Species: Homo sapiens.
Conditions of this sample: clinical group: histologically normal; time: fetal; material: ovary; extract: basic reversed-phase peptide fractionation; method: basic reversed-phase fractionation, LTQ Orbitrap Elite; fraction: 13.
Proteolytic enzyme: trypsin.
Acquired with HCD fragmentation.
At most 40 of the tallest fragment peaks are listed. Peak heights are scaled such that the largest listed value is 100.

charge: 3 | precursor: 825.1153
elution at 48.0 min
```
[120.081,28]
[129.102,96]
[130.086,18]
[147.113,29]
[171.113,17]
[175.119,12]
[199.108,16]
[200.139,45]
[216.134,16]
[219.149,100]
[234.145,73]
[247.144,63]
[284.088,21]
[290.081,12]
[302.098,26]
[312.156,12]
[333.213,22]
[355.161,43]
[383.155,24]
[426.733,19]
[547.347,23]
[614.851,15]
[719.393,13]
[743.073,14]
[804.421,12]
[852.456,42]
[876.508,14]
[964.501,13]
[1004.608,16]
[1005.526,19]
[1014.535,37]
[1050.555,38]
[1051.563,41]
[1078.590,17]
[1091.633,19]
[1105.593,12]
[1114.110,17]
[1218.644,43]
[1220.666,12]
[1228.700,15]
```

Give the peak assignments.
147.113 y(1) +K; 234.145 y(2) +S; 333.213 y(3) +V; 547.347 y(5) +TL; 876.508 y(8) +LTD; 1004.608 y(9) +K; 1091.633 y(10) +S; 1228.700 y(11) +H; 614.851 y(11)^2; 1078.590 y(19)^2; 719.393 y(19)^3; 1114.110 y(20)^2 +A; 743.073 y(20)^3; 247.144 b(2) +FV; 1014.535 b(18)^2; 129.102 y(1)-18; 130.086 y(1)-17; 216.134 y(2)-18; 1105.593 y(20)-17^2; 1005.526 b(18)-18^2; 219.149 a(2); 171.113 int. VA; 200.139 int. AK; 120.081 imm(F)

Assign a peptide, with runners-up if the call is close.
FVAKENEVQSLHSKLTDTLVSK
How sure: almost certain, 99%
Close rivals: none found